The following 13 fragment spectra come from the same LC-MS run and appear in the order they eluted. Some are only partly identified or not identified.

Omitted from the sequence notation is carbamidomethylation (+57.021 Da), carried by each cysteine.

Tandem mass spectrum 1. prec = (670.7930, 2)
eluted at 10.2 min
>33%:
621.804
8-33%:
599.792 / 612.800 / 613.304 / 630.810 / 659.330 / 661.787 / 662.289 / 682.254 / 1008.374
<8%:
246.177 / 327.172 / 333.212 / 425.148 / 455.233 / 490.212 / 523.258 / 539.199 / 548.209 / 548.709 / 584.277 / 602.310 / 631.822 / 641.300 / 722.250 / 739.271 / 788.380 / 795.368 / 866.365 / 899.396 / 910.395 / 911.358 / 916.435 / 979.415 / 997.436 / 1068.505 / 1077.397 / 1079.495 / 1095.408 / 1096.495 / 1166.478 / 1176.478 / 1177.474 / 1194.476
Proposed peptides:
1. RTS[Phospho]QEGPGDSVK (confidence 0.75)
2. RT[Phospho]SQEGPGDSVK (confidence 0.20)
Peak labels for the first candidate:
* 246.177 = y2
* 327.172 = b3-H3PO4
* 333.212 = y3
* 425.148 = b3
* 455.233 = b4-H3PO4
* 539.199 = b10-H2O++
* 548.209 = b10++
* 548.709 = b10++ iso1
* 584.277 = b5-H3PO4
* 602.310 = y6
* 621.804 = prec-H3PO4++
* 641.300 = b6-H3PO4
* 659.330 = y7
* 661.787 = prec-H2O++
* 662.289 = prec-NH3++
* 682.254 = b5
* 722.250 = b6-NH3
* 739.271 = b6
* 788.380 = y8
* 795.368 = b8-H3PO4
* 899.396 = y9-NH3
* 910.395 = b9-H3PO4
* 916.435 = y9
* 997.436 = b10-H3PO4
* 1008.374 = b9
* 1077.397 = b10-H2O
* 1095.408 = b10
* 1096.495 = b11-H3PO4
* 1166.478 = y11-H2O
* 1176.478 = b11-H2O
* 1177.474 = b11-H2O iso1
* 1194.476 = b11

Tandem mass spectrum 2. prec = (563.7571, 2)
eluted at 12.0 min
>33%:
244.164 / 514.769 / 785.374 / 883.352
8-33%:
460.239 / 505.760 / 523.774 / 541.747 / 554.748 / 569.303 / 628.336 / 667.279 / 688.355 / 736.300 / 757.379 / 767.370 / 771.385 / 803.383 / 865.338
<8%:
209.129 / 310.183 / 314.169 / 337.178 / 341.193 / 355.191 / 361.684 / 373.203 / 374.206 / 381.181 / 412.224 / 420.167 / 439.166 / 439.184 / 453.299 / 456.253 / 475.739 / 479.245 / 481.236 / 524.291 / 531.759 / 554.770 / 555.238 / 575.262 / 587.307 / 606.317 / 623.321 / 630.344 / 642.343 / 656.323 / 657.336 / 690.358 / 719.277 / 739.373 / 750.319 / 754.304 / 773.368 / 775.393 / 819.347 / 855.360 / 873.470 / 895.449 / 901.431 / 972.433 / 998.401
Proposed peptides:
1. TRT[Phospho]LDSEPK (confidence 0.80)
2. T[Phospho]RTLDSEPK (confidence 0.20)
Peak labels for the first candidate:
* 244.164 = y2
* 341.193 = b3-H3PO4
* 355.191 = y3-H2O
* 373.203 = y3
* 439.166 = b3
* 460.239 = y4
* 514.769 = prec-H3PO4++
* 554.748 = prec-H2O++
* 555.238 = prec-NH3++
* 569.303 = b5-H3PO4
* 575.262 = y5
* 656.323 = b6-H3PO4
* 667.279 = b5
* 688.355 = y6
* 736.300 = b6-H2O
* 754.304 = b6
* 771.385 = y7-H3PO4
* 785.374 = b7-H3PO4
* 855.360 = a7
* 865.338 = b7-H2O
* 883.352 = b7

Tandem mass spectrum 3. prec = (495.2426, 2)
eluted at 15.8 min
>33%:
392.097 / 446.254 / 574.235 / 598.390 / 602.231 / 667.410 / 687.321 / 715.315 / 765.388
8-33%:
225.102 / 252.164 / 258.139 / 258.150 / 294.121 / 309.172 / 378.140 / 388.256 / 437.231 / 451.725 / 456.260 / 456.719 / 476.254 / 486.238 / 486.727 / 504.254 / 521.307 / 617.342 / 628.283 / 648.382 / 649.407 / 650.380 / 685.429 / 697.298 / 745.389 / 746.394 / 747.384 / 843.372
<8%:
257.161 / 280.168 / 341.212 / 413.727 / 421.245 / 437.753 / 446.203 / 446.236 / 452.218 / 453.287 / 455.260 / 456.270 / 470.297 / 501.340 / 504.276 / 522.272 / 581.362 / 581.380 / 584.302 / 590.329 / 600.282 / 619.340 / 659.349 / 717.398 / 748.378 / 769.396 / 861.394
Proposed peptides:
1. SHS[Phospho]PLLQK (confidence 0.99)
Peak labels:
* 225.102 = b2
* 257.161 = y2-H2O
* 294.121 = b3-H3PO4
* 309.172 = b6-H3PO4++
* 378.140 = internal-S[Phospho]PL
* 388.256 = y3
* 392.097 = b3
* 446.254 = prec-H3PO4++
* 451.725 = y7++
* 486.238 = prec-H2O++
* 486.727 = prec-NH3++
* 501.340 = y4
* 504.254 = b5-H3PO4
* 574.235 = a5
* 581.362 = y5-NH3
* 598.390 = y5
* 602.231 = b5
* 617.342 = b6-H3PO4
* 667.410 = y6-H3PO4
* 687.321 = a6
* 697.298 = b6-H2O
* 715.315 = b6
* 745.389 = b7-H3PO4
* 747.384 = y6-H2O
* 765.388 = y6
* 843.372 = b7

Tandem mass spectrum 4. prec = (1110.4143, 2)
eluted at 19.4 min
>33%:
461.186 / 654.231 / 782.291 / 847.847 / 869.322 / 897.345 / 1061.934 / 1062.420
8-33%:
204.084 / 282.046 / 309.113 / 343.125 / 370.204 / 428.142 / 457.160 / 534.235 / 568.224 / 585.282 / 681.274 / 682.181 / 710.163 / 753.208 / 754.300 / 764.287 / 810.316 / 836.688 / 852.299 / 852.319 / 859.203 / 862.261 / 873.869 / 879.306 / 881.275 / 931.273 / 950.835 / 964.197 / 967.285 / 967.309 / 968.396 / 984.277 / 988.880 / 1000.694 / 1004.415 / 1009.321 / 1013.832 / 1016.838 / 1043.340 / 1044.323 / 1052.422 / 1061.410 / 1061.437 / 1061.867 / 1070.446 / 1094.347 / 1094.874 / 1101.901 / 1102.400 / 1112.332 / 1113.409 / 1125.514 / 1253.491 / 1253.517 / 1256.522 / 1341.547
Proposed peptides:
1. DEGGS[Phospho]PEGASPSTASEM[Oxidation]EEEK (confidence 0.90)
Peak labels:
* 282.046 = internal-GGS[Phospho]
* 428.142 = b5-H3PO4
* 534.235 = y4
* 654.231 = b7-H3PO4
* 681.274 = y5
* 782.291 = b9-H3PO4
* 810.316 = y6
* 847.847 = y16++
* 862.261 = b9-H2O
* 869.322 = b10-H3PO4
* 897.345 = y7
* 967.309 = b10
* 968.396 = y8
* 1052.422 = y9-NH3
* 1061.437 = prec-H3PO4++
* 1101.901 = prec-NH3++
* 1102.400 = prec-NH3++ iso1
* 1253.517 = y11

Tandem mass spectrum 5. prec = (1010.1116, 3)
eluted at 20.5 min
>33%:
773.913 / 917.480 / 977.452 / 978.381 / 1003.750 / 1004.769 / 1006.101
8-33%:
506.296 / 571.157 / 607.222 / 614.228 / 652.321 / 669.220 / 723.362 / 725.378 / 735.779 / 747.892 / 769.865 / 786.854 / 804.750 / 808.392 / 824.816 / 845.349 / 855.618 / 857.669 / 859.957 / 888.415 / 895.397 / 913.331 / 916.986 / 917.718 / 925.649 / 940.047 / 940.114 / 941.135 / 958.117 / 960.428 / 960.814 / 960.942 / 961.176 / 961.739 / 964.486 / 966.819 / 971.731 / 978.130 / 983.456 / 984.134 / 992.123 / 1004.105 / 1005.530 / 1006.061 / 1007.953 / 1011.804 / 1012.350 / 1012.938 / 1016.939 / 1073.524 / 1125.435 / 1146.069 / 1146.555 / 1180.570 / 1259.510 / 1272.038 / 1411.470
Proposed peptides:
1. [Gln->pyro-Glu]-QRS[Phospho]HSGTS[Phospho]PDNTAPPPPPPRPQPSHSR (confidence 0.35)
2. [Gln->pyro-Glu]-QRSHS[Phospho]GTS[Phospho]PDNTAPPPPPPRPQPSHSR (confidence 0.20)
3. [Gln->pyro-Glu]-QRS[Phospho]HS[Phospho]GTSPDNTAPPPPPPRPQPSHSR (confidence 0.15)
4. [Gln->pyro-Glu]-QRS[Phospho]HSGT[Phospho]SPDNTAPPPPPPRPQPSHSR (confidence 0.05)
Peak labels for the first candidate:
* 725.378 = y13++
* 773.913 = y14++
* 808.392 = y7
* 859.957 = y16++
* 916.986 = y17++
* 977.452 = prec-H3PO4+++
* 1004.105 = prec-H2O+++
* 1272.038 = b23++
* 1411.470 = b12

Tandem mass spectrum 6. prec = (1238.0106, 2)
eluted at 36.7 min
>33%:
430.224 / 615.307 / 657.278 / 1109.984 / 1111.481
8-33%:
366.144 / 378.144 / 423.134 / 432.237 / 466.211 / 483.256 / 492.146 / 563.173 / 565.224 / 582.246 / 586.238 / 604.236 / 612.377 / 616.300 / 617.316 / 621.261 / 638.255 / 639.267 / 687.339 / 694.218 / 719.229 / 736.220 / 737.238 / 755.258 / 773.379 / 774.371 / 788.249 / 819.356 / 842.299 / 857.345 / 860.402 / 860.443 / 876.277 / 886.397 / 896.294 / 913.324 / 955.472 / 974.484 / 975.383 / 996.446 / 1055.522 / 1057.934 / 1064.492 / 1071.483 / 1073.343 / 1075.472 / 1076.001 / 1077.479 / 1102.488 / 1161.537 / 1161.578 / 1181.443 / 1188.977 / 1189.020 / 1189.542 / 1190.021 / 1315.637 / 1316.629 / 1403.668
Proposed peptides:
1. TGS[Phospho]PSSSASACSPGGMLSSAGGAPEGK (confidence 0.75)
2. T[Phospho]GSPSSSASACSPGGMLSSAGGAPEGK (confidence 0.10)
Peak labels for the first candidate:
* 423.134 = b4
* 430.224 = y4
* 483.256 = y5-H2O
* 492.146 = b5-H2O
* 586.238 = b7-H3PO4
* 615.307 = y7
* 657.278 = b8-H3PO4
* 737.238 = b8-H2O
* 755.258 = b8
* 773.379 = y9
* 842.299 = b9
* 860.402 = y10
* 913.324 = b10
* 955.472 = y11-H2O
* 975.383 = b11-H3PO4
* 1073.343 = b11
* 1075.472 = y24++
* 1109.984 = y25-H3PO4++
* 1161.537 = y13
* 1189.020 = prec-H3PO4++
* 1315.637 = y15

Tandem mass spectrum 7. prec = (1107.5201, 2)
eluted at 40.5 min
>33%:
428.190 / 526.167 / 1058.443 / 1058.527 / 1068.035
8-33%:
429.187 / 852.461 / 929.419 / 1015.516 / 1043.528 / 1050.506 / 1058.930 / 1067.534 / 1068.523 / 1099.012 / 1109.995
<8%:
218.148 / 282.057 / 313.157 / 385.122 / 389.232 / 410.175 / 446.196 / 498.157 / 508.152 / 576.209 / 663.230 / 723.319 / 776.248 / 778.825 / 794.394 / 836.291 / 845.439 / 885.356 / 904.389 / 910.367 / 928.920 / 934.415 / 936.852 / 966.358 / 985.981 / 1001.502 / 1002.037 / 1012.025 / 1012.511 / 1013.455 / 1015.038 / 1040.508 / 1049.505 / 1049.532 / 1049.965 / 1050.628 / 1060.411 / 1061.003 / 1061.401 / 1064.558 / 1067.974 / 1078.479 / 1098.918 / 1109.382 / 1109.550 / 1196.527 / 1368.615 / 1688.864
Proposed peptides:
1. DRSS[Phospho]PPPGYIPDELHQVAR (confidence 0.55)
Peak labels:
* 428.190 = b4-H3PO4
* 508.152 = b4-H2O
* 526.167 = b4
* 852.461 = y7
* 1058.527 = prec-H3PO4++
* 1064.558 = y9
* 1099.012 = prec-NH3++
* 1688.864 = y15

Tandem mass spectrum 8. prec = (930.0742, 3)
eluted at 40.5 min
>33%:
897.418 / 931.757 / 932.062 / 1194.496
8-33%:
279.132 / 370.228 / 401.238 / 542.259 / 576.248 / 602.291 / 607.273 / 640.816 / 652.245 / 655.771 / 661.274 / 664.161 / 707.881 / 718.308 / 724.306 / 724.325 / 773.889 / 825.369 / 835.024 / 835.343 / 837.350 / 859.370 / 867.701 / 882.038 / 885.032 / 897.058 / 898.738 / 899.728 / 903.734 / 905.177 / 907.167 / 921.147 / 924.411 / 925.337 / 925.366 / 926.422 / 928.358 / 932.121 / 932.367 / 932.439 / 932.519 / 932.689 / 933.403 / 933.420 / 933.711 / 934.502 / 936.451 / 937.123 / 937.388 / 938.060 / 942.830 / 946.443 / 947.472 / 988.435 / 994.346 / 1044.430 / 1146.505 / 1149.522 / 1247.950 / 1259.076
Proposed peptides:
1. TSVLGGGEDGIEPVS[Phospho]PPEGM[Oxidation]TEPGHSR (confidence 0.30)
2. TSVLGGGEDGIEPVSPPEGM[Oxidation]T[Phospho]EPGHSR (confidence 0.15)
3. TSVLGGGEDGIEPVSPPEGM[Oxidation]TEPGHS[Phospho]R (confidence 0.10)
Peak labels for the first candidate:
* 401.238 = b4
* 607.273 = y11++
* 837.350 = y15++
* 897.418 = prec-H3PO4+++
* 924.411 = prec-NH3+++
* 1044.430 = y19++
* 1149.522 = y11-CH4SO
* 1194.496 = y23++

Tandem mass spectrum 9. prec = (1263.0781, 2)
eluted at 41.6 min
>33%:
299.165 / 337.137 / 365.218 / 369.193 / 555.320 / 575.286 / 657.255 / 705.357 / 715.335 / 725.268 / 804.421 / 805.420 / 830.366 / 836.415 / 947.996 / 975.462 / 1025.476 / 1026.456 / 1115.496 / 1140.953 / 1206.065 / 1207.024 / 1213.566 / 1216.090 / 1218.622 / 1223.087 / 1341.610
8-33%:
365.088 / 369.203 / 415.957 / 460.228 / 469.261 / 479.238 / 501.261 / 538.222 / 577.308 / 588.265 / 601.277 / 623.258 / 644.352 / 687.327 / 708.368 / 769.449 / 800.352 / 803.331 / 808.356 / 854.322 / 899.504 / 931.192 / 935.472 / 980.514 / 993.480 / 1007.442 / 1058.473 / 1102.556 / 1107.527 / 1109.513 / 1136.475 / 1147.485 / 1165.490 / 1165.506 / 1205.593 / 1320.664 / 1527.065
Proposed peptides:
1. VPHLEEVMSPVTT[Phospho]PTDEDVGHR (confidence 0.80)
2. VPHLEEVMS[Phospho]PVTTPTDEDVGHR (confidence 0.10)
Peak labels for the first candidate:
* 369.203 = y3
* 705.357 = b6
* 804.421 = b7
* 935.472 = b8
* 1007.442 = y9-H2O
* 1025.476 = y9
* 1218.622 = b11

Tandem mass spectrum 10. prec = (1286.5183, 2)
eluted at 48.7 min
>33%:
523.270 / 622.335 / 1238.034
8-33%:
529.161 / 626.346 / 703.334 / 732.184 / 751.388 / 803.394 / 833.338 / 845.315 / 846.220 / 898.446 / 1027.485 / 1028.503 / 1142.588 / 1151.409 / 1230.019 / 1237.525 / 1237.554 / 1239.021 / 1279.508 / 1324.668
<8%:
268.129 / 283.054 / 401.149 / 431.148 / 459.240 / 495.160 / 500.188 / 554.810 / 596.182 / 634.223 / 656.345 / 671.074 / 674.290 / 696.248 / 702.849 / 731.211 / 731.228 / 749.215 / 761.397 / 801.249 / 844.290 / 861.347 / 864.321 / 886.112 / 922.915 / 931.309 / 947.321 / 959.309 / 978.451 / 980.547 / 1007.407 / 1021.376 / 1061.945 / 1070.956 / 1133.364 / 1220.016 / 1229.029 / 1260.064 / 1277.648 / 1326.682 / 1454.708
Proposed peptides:
1. GYNS[Phospho]DDNLCEPSLEFEVPNHR (confidence 0.55)
2. GY[Phospho]NSDDNLCEPSLEFEVPNHR (confidence 0.40)
Peak labels for the first candidate:
* 523.270 = y4
* 622.335 = y5
* 732.184 = b6
* 751.388 = y6
* 846.220 = b7
* 861.347 = b8-H3PO4
* 898.446 = y7
* 931.309 = a8
* 959.309 = b8
* 978.451 = y16++
* 1021.376 = b9-H3PO4
* 1027.485 = y8
* 1237.525 = prec-H3PO4++
* 1238.034 = prec-H3PO4++ iso1
* 1324.668 = y11

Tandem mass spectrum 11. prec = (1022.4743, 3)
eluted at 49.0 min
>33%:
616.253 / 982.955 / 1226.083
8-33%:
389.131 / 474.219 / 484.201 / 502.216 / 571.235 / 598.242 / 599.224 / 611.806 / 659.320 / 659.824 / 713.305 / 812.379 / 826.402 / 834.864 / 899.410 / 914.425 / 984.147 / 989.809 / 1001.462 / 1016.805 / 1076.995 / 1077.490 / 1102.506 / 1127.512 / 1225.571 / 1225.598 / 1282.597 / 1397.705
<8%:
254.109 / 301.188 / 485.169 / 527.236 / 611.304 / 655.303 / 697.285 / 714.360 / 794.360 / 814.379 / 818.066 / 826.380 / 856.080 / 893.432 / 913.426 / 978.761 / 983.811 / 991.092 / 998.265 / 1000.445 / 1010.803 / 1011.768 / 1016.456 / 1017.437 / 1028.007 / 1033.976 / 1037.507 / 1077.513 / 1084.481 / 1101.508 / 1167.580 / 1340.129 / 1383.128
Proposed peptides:
1. GTDDLNPVTSTPAKPSS[Phospho]PPPEFSFNTPGK (confidence 0.40)
2. GTDDLNPVTSTPAKPSSPPPEFSFNT[Phospho]PGK (confidence 0.25)
3. GTDDLNPVTSTPAKPS[Phospho]SPPPEFSFNTPGK (confidence 0.15)
4. GTDDLNPVTSTPAKPSSPPPEFS[Phospho]FNTPGK (confidence 0.10)
Peak labels for the first candidate:
* 301.188 = y3
* 389.131 = b4
* 474.219 = a5
* 484.201 = b5-H2O
* 502.216 = b5
* 598.242 = b6-H2O
* 599.224 = b6-NH3
* 616.253 = b6
* 655.303 = internal-PPPEFS
* 659.320 = y12++
* 659.824 = y12++ iso1
* 713.305 = b7
* 794.360 = b8-H2O
* 812.379 = b8
* 834.864 = y15++
* 913.426 = b9
* 914.425 = b18-H2O++
* 982.955 = y18++
* 989.809 = prec-H3PO4+++
* 1000.445 = b10
* 1016.456 = prec-H2O+++
* 1016.805 = prec-NH3+++
* 1028.007 = y20-H3PO4++
* 1076.995 = y20++
* 1077.490 = y20++ iso1
* 1084.481 = b11-NH3
* 1101.508 = b11
* 1127.512 = y21++
* 1225.598 = y23++
* 1282.597 = y24++
* 1383.128 = b26++
* 1397.705 = b14

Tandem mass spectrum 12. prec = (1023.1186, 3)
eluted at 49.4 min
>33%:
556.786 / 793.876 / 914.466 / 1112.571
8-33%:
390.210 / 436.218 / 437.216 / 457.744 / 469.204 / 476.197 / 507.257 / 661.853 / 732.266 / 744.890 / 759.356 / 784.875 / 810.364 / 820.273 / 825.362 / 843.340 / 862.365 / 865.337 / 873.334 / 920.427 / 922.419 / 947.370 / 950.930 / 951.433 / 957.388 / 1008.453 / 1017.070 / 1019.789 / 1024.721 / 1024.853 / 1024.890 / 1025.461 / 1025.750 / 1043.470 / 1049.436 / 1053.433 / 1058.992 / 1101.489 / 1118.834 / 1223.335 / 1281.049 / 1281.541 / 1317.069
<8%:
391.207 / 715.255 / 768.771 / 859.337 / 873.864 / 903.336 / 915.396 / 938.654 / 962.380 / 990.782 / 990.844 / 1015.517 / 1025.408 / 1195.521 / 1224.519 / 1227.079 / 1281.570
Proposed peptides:
1. [Gln->pyro-Glu]-QVPGAAGDSSEANGPCPS[Phospho]PIPTPEQGLSQR (confidence 0.90)
Peak labels:
* 390.210 = y3
* 436.218 = b5
* 457.744 = y8++
* 469.204 = internal-PGAAGD
* 507.257 = b6
* 556.786 = y10++
* 661.853 = y12++
* 744.890 = y14-H3PO4++
* 784.875 = y14-H2O++
* 793.876 = y14++
* 914.466 = y8
* 922.419 = y16++
* 950.930 = y17++
* 951.433 = y17++ iso1
* 1015.517 = y9
* 1043.470 = y19++
* 1053.433 = b12
* 1058.992 = y20-H3PO4++
* 1112.571 = y10
* 1224.519 = b14
* 1281.049 = y24++
* 1281.541 = y24++ iso1

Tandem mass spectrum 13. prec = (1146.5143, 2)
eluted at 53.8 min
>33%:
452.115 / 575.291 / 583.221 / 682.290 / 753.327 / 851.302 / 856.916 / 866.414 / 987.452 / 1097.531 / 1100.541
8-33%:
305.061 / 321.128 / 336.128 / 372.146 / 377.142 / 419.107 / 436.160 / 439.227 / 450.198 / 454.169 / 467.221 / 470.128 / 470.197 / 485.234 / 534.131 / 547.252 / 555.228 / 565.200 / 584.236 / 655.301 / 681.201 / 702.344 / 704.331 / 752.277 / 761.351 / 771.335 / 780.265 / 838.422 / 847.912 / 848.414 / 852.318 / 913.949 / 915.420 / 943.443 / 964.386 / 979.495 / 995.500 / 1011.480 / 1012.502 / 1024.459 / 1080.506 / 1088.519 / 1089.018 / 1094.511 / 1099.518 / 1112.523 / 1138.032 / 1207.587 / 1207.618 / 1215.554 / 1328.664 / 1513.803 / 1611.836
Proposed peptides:
1. S[Phospho]HNDFVAILDLPEGEHQYK (confidence 0.99)
Peak labels:
* 305.061 = b2
* 321.128 = b3-H3PO4
* 377.142 = internal-NDF
* 419.107 = b3
* 436.160 = b4-H3PO4
* 534.131 = b4
* 575.291 = y4
* 583.221 = b5-H3PO4
* 681.201 = b5
* 682.290 = b6-H3PO4
* 704.331 = y5
* 753.327 = b7-H3PO4
* 761.351 = y6
* 780.265 = b6
* 851.302 = b7
* 866.414 = b8-H3PO4
* 964.386 = b8
* 979.495 = b9-H3PO4
* 987.452 = y8
* 1024.459 = b18-H3PO4++
* 1094.511 = b10-H3PO4
* 1097.531 = prec-H3PO4++
* 1100.541 = y9
* 1207.618 = b11-H3PO4
* 1215.554 = y10
* 1611.836 = y14

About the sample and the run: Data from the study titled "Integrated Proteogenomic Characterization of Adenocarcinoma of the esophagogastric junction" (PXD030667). The specimen is from Homo sapiens. The peptides result from digestion with trypsin. Measurements were performed with autoflex as the instrument.